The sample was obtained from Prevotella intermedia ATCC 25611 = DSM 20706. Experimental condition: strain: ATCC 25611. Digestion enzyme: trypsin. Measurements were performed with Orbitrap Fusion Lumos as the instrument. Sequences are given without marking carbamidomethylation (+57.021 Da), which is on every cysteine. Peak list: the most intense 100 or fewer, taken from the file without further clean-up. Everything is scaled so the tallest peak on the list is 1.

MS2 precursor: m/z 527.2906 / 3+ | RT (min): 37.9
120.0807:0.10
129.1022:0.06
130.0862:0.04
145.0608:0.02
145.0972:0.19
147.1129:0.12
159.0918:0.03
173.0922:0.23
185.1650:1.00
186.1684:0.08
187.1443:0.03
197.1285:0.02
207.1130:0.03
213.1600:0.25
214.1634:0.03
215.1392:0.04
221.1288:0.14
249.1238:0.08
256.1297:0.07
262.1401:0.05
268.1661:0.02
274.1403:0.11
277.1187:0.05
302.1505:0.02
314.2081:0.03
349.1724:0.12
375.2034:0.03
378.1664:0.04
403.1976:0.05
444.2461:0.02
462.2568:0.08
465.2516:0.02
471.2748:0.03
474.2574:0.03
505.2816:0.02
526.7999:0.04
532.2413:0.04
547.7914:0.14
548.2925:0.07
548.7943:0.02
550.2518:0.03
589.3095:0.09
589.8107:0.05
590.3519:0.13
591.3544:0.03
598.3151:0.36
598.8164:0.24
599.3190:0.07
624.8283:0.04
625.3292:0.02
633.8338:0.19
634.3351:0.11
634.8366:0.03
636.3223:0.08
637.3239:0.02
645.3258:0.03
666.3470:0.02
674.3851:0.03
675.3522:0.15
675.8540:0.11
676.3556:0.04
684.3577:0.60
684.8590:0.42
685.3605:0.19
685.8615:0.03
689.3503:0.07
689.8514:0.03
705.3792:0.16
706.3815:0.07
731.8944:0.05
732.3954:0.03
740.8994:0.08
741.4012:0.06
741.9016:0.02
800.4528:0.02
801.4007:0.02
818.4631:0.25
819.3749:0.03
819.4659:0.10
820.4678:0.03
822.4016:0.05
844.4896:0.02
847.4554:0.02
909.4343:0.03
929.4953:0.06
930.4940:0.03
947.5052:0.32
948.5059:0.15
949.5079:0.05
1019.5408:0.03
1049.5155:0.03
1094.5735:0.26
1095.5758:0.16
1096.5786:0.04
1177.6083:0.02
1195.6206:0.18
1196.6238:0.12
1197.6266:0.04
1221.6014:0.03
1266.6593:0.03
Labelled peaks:
147.11 → y1
262.14 → y2
349.17 → y3
462.26 → y4
590.35 → y5
705.38 → y6
818.46 → y7
947.51 → y8
474.26 → y8++
1094.57 → y9
547.79 → y9++
1195.62 → y10
598.32 → y10++
1266.66 → y11
633.83 → y11++
684.36 → y12++
740.90 → y13++
213.16 → b2
314.21 → b3
129.10 → y1-H2O
130.09 → y1-NH3
444.25 → y4-H2O
800.45 → y7-H2O
929.50 → y8-H2O
465.25 → y8-H2O++
1177.61 → y10-H2O
589.31 → y10-H2O++
624.83 → y11-H2O++
675.35 → y12-H2O++
731.89 → y13-H2O++
185.17 → a2
145.10 → int(TA-CO)
173.09 → int(TA)
187.14 → int(IT-CO)
197.13 → int(IT-H2O)
215.14 → int(IT)
221.13 → int(TF-CO)
249.12 → int(TF)
256.13 → int(TAT-H2O)
274.14 → int(TAT)
277.12 → int(FE)
378.17 → int(TFE)
120.08 → Imm-F
186.17 → a2 iso1
214.16 → b2 iso1
548.29 → y9++ iso1
548.79 → y9++ iso2
589.81 → y10-H2O++ iso1
591.35 → y5 iso1
598.82 → y10++ iso1
599.32 → y10++ iso2
625.33 → y11-H2O++ iso1
634.34 → y11++ iso1
634.84 → y11++ iso2
675.85 → y12-H2O++ iso1
676.36 → y12-H2O++ iso2
684.86 → y12++ iso1
685.36 → y12++ iso2
685.86 → y12++ iso3
706.38 → y6 iso1
732.40 → y13-H2O++ iso1
741.40 → y13++ iso1
741.90 → y13++ iso2
819.47 → y7 iso1
820.47 → y7 iso2
930.49 → y8-H2O iso1
948.51 → y8 iso1
949.51 → y8 iso2
1095.58 → y9 iso1
1096.58 → y9 iso2
1196.62 → y10 iso1
1197.63 → y10 iso2
Likeliest peptide: VITATFELDKLSDK
Assignment confidence: 99%
Modifications: none | Matched intensity: 90% | Bonds covered: 13 of 13 | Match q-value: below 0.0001 | Neutral mass: 1578.850 Da | Residues whose order the peaks leave open: none
Another precursor seems to contribute: SGSWMNMIK, 2+, precursor 527.25. Ions: b2 145.06, y4 505.28, y5 636.32, y6 822.40, y7 909.43